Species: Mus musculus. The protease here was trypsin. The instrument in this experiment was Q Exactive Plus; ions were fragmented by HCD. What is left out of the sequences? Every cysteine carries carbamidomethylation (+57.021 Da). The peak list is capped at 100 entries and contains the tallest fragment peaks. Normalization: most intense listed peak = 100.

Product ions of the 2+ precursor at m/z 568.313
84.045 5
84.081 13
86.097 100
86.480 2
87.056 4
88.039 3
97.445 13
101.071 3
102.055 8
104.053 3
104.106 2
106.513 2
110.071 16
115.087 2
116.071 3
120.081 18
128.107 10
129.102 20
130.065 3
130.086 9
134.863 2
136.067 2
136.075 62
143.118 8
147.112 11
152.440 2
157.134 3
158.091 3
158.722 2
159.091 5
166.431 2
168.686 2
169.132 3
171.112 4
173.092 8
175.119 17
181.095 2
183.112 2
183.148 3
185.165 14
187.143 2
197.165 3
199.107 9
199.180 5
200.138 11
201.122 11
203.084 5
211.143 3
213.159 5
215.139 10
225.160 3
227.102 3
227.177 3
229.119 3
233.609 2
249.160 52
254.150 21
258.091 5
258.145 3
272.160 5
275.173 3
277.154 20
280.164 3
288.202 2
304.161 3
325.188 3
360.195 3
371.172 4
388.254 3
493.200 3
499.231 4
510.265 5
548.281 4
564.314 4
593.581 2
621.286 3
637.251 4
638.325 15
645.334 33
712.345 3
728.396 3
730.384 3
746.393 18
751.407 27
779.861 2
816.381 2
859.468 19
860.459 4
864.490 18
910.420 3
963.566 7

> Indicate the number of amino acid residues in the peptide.
9 residues long.

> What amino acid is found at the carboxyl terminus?
Lysine, K.

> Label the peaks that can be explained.
| m/z | ion |
|---|---|
| 147.112 | y1 +K |
| 275.173 | y2 +Q |
| 388.254 | y3 +L |
| 548.281 | y4 +C |
| 645.334 | y5 +P |
| 746.393 | y6 +T |
| 859.468 | y7 +L |
| 277.154 | b2 +YL |
| 129.102 | y1-H2O |
| 130.086 | y1-NH3 |
| 258.145 | y2-NH3 |
| 249.160 | a2 |
| 171.112 | int TP-CO |
| 181.095 | int TP-H2O |
| 187.143 | int LT-CO |
| 199.107 | int TP |
| 215.139 | int LT |
| 258.091 | int PC |
| 371.172 | int PCL |
| 499.231 | int PCLQ |
| 84.045 | immonium Q-NH3 |
| 84.081 | immonium K-NH3 |
| 86.097 | immonium L/I |
| 101.071 | immonium Q |
| 136.075 | immonium Y |

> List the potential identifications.
1. YLLTPCLQK (0.99)

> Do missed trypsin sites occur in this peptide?
None present.

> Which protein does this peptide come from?
Proteasome assembly chaperone 2 (Psmg2, Q9EST4), residues 141 to 149.

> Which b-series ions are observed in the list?
b2.